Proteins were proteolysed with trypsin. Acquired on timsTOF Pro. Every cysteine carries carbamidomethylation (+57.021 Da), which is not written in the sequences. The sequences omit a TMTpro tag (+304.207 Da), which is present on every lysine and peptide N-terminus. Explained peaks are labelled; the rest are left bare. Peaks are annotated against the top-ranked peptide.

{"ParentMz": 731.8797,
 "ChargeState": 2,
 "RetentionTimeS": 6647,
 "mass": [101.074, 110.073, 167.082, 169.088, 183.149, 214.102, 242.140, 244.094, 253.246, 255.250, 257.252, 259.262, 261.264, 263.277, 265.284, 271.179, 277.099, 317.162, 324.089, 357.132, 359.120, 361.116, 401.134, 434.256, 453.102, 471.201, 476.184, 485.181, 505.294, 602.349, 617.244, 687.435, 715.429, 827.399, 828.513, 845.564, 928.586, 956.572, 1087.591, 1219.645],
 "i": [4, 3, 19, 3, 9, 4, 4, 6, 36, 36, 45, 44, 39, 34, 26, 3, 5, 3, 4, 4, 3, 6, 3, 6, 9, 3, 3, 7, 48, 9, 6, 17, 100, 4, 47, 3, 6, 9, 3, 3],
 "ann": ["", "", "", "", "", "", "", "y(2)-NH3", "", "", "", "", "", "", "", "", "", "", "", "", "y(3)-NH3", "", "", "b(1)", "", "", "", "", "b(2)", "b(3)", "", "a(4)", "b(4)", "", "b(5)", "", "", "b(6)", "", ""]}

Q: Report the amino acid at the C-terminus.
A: Asparagine [N].

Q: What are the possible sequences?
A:
#1 EAPILQMDQN (confident, 98%)

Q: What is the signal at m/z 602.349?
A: m/z 602.349 is b(3): the first 3 residues (EAP), charge 1+.

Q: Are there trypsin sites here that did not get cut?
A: None were missed.

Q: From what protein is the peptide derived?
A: La-related protein 4 isoform X2 (Larp4, A0A9J7JC52), residues 426 to 435; it is shared, with other genes numbering 1.

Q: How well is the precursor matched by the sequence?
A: Referenced to the computed m/z of 731.8802, the error is -0.7 ppm.